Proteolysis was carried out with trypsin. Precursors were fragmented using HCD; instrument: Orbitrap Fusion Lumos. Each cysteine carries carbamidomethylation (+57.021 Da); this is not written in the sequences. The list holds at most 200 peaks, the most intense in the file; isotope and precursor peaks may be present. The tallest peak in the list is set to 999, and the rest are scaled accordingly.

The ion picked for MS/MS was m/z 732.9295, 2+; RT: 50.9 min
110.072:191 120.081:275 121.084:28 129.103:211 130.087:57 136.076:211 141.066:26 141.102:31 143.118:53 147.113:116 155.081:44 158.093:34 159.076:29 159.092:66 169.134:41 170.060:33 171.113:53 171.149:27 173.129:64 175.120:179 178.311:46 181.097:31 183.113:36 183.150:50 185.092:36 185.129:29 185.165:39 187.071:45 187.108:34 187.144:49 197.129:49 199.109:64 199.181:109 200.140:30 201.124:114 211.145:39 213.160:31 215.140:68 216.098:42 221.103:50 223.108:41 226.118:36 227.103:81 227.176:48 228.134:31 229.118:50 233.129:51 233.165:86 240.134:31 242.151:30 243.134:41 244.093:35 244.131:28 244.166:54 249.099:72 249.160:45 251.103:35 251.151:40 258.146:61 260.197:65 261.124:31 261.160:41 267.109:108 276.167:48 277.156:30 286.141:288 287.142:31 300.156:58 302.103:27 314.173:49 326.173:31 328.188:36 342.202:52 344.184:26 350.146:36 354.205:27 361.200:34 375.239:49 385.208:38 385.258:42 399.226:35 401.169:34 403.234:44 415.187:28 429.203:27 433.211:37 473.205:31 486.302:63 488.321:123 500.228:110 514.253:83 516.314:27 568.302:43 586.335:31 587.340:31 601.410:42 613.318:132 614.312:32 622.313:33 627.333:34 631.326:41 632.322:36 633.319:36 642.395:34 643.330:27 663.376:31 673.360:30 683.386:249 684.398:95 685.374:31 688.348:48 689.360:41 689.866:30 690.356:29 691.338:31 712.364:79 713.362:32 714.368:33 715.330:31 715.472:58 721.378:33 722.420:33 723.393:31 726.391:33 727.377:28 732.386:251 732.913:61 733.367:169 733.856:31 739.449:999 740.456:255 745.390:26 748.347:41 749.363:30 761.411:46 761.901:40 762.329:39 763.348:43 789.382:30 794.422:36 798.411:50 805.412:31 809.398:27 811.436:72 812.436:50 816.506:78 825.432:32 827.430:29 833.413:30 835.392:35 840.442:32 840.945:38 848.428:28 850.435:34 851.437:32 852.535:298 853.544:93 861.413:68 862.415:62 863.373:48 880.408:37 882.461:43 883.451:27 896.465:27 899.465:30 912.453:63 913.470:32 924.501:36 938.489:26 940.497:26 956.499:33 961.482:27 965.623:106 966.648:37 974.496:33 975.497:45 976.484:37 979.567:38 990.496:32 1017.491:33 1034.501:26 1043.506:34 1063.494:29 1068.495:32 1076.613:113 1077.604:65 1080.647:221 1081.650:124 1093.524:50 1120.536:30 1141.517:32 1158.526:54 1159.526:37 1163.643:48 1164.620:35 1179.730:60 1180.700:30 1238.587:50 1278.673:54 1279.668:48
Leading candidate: ADVVDILPGPVITR - 0.99
Elemental formula: C66H113N17O20
Monoisotopic mass: 1463.8348 Da
Precursor mass error: +6.6 ppm
Intensity explained: 29%
Bond coverage: 11 of 13
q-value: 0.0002
Precursor neutral mass: 1463.844 Da
Marked peaks:
mz,ion
175.12,y1
276.17,y2
488.32,y4
642.40,y6
739.45,y7
852.54,y8
965.62,y9
1080.65,y10
1179.73,y11
187.07,b2
286.14,b3
385.21,b4
500.23,b5
613.32,b6
1076.61,b11
158.09,y1-17
722.42,y7-17
159.08,a2
258.15,a3
314.17,int. DVV
328.19,int. VDI
342.20,int. DIL
287.14,b3 13C
740.46,y7 13C
853.54,y8 13C
1081.65,y10 13C